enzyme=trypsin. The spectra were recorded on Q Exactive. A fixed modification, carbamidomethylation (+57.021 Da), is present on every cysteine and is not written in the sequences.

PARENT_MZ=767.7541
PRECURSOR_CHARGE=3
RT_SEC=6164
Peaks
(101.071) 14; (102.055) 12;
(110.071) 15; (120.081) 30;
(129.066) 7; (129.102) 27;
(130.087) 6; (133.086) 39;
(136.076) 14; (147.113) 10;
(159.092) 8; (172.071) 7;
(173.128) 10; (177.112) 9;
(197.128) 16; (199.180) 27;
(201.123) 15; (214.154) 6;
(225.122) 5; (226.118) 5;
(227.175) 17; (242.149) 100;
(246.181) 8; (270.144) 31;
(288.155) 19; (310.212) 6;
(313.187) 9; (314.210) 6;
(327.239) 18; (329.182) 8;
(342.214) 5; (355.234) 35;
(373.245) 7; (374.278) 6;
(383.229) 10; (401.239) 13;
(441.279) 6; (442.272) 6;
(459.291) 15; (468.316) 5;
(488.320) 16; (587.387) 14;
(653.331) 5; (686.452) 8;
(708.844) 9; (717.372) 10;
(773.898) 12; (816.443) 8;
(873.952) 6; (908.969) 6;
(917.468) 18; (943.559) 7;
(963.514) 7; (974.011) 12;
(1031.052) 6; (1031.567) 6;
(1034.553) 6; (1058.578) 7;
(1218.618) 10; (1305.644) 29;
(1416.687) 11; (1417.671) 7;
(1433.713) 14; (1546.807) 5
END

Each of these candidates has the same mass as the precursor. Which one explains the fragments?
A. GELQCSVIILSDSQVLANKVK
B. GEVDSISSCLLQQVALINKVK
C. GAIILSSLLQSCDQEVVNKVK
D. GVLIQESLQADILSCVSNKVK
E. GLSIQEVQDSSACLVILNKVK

GAIILSSLLQSCDQEVVNKVK, option C. Counting the matched b and y ions gives 4 for A, 5 for B, 21 for C, 5 for D and 4 for E.

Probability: 0.99
What each peak is:
mz,ion
101.071,a_2
102.055,imm(E)
129.066,b_2
129.102,y_1-H2O
130.087,y_1-NH3
147.113,y_1
173.128,internal LS-CO
199.180,internal II-CO
201.123,internal LS
214.154,a_3
227.175,internal II
242.149,b_3
246.181,y_2
270.144,internal LSS-H2O
288.155,internal LSS
313.187,internal VVN
314.210,internal ILS
327.239,a_4
329.182,internal LQS
342.214,internal VNK
355.234,b_4
374.278,y_3
401.239,internal ILSS
441.279,internal VVNK
468.316,b_5
488.320,y_4
587.387,y_5
653.331,y_11++
686.452,y_6
708.844,y_12-NH3++
773.898,y_13++
873.952,y_15++
908.969,y_16-NH3++
917.468,y_16++
943.559,y_8
974.011,y_17++
1058.578,y_9
1218.618,y_10
1305.644,y_11
1416.687,y_12-NH3
1433.713,y_12
1546.807,y_13